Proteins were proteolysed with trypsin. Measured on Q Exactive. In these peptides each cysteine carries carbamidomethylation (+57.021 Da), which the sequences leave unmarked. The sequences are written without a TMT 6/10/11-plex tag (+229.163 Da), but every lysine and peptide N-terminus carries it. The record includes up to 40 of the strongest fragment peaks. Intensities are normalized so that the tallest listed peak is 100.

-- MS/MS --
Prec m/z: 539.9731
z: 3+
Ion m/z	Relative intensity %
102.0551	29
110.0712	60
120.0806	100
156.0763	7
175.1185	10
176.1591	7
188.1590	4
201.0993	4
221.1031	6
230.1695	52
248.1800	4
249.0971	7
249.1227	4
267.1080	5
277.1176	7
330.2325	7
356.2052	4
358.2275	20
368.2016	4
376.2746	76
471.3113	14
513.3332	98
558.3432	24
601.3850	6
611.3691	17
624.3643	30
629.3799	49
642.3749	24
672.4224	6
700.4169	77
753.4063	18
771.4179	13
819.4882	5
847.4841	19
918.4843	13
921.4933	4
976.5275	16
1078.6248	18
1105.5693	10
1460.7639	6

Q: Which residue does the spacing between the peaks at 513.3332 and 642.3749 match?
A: The peaks are 129.0417 apart, matching glutamate (E) with residue mass 129.0426.

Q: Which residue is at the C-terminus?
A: K, lysine.

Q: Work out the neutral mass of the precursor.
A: 1616.897 Da, the result of (m/z minus 1.00728) times 3.

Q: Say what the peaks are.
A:
102.0551	immonium E
110.0712	immonium H
120.0806	immonium F
230.1695	tag ion
249.0971	internal-EH-H2O
249.1227	internal-FE-CO
267.1080	internal-EH
277.1176	internal-FE
330.2325	a1
358.2275	b1
376.2746	y1
471.3113	b2
513.3332	y2
558.3432	b3
601.3850	a4
611.3691	b4-H2O
624.3643	y3-H2O
629.3799	b4
642.3749	y3
672.4224	a5
700.4169	b5
753.4063	y4-H2O
771.4179	y4
819.4882	a6
847.4841	b6
918.4843	y5
976.5275	b7
1105.5693	b8

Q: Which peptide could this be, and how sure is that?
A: QISAAFEEHK (almost certain)

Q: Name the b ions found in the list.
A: b1, b2, b3, b4, b5, b6, b7 and b8.

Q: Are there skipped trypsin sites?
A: No site was missed.

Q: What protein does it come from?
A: Vacuolar protein sorting-associated protein 33A (NEMVEDRAFT_v1g95934, A7RWL2), residues 300 to 309; the same sequence is also encoded elsewhere (other genes: 1).

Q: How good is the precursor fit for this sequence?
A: Calculation gives m/z 539.9715, hence an error of +2.9 ppm.